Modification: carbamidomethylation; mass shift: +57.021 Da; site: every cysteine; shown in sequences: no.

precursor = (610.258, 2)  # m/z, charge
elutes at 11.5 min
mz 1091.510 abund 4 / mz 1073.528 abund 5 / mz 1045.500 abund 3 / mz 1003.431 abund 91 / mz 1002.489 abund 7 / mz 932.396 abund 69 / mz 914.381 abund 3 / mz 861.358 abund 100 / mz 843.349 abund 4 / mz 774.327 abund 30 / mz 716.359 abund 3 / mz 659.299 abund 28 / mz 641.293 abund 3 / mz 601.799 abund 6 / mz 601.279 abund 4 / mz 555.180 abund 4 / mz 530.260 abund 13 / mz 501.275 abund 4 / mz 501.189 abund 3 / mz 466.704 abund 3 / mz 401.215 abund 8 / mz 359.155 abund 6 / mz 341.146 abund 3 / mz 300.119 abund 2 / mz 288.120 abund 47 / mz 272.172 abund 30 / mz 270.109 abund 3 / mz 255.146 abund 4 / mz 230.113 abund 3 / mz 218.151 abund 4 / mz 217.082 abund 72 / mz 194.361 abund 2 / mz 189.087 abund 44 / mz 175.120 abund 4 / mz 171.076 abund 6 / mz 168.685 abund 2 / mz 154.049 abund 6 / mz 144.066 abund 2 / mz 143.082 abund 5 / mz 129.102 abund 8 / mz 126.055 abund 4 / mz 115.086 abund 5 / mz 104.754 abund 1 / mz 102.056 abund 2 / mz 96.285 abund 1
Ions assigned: 175.12: y1 +R, 272.17: y2 +P, 401.22: y3 +E, 530.26: y4 +E, 659.30: y5 +E, 774.33: y6 +D, 861.36: y7 +S, 932.40: y8 +A, 466.70: y8++, 1003.43: y9 +A, 217.08: b2 +SE, 288.12: b3 +A, 359.16: b4 +A, 255.15: y2-NH3, 641.29: y5-H2O, 843.35: y7-H2O, 914.38: y8-H2O, 270.11: b3-H2O, 341.15: b4-H2O, 189.09: a2, 115.09: internal-AA-CO, 143.08: internal-AA, 230.11: internal-AAS, 102.06: immonium E
Best hit: SEAASDEEEPR
Conf.: 99%
PTMs: none | Calculated mass: 1218.5000 Da | Share of listed intensity explained: 88% | Backbone bonds with an ion: 9 of 10 | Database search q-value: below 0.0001 | Protein match: protein disulfide-isomerase (TGME49_224060, A0A125YVC1) | Protein positions: 473-483 | Taxon: Toxoplasma gondii | Residues whose order the peaks leave open: S1-E2

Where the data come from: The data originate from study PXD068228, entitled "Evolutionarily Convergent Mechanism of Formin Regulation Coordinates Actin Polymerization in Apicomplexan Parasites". The biological source of the sample is Toxoplasma gondii ME49. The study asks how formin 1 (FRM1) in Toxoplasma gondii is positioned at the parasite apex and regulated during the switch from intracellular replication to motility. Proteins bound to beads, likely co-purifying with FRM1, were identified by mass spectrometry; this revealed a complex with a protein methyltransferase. Sample details: strain: ME49; extract: in-gel tryptic digest. The protease here was trypsin. Acquired on Orbitrap Eclipse.